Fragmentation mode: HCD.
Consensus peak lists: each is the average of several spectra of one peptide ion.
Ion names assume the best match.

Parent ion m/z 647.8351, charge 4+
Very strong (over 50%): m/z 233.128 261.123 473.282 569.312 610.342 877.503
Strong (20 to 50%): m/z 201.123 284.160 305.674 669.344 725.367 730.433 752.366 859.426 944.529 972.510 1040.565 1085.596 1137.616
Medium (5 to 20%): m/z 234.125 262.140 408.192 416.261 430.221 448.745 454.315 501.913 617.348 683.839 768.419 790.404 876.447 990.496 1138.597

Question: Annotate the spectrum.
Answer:
  473.282 y5+
  610.342 y6+
  305.674 y6++
  1085.596 b9+
  725.367 y7+
  752.366 y14++
  669.344 b11++
  972.510 b8+
  944.529 a8+
  859.426 b7+
  683.839 y13++
  501.913 y14+++
  454.315 b4+
  416.261 y4+
  790.404 b13++
  430.221 b7++

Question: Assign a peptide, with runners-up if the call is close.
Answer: RLALMNC(cam)LLHDIEGNLDHGGAIR (0.99)

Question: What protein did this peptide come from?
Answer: Type I restriction enzyme EcoKI methylase subunit (hsdM, P08957), residues 223 to 245.

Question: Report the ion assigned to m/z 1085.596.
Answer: m/z: 1085.596 | Ion: b9+ | Description: the first 9 residues (RLALMNCLL), charge 1+

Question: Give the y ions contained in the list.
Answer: y4, y5, y6, y7, y13 and y14.

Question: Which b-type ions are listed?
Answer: b4, b7, b8, b9, b11 and b13.